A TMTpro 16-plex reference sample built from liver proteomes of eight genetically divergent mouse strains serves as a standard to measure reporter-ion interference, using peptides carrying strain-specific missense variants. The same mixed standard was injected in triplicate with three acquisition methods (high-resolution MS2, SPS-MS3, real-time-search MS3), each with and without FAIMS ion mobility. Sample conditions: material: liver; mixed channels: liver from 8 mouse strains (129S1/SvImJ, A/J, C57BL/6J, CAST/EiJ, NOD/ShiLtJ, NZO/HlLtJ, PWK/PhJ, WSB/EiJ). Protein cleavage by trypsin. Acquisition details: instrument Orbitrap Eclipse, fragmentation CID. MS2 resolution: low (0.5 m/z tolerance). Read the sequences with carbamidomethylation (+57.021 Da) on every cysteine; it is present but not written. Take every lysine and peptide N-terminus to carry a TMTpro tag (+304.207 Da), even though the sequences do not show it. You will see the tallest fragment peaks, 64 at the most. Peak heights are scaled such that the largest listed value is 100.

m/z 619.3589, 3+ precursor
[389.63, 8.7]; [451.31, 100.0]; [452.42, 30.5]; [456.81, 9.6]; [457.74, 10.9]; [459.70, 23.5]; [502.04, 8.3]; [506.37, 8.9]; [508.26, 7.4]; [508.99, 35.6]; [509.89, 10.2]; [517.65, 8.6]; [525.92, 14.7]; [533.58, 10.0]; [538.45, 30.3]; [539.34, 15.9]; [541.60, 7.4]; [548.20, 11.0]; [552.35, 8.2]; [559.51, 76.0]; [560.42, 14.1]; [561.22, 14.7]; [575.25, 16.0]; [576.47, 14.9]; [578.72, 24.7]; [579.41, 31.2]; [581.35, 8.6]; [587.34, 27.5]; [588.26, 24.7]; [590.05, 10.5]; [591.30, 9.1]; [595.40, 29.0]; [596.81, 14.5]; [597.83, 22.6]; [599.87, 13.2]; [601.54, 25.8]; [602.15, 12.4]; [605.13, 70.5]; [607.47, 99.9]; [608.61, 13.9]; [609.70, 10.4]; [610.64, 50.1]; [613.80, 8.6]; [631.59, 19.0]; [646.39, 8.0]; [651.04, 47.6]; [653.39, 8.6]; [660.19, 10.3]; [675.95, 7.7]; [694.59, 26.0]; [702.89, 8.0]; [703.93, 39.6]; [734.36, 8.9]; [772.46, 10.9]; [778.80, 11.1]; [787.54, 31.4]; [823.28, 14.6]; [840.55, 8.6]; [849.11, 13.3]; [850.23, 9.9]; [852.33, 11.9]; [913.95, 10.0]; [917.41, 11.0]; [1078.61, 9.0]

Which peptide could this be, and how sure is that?
SPVSIEVTGSGSK
Chance of being right: 99%

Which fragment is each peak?
451.31: y1, 452.42: y1 iso1, 508.99: b7++, 538.45: y2, 559.51: b8++, 595.40: y3, 631.59: b10++, 651.04: b11-H2O++, 660.19: b11++, 840.55: y6, 917.41: b6

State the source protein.
Complement component C8 alpha chain (C8a, Q8K182), residues 259 to 271.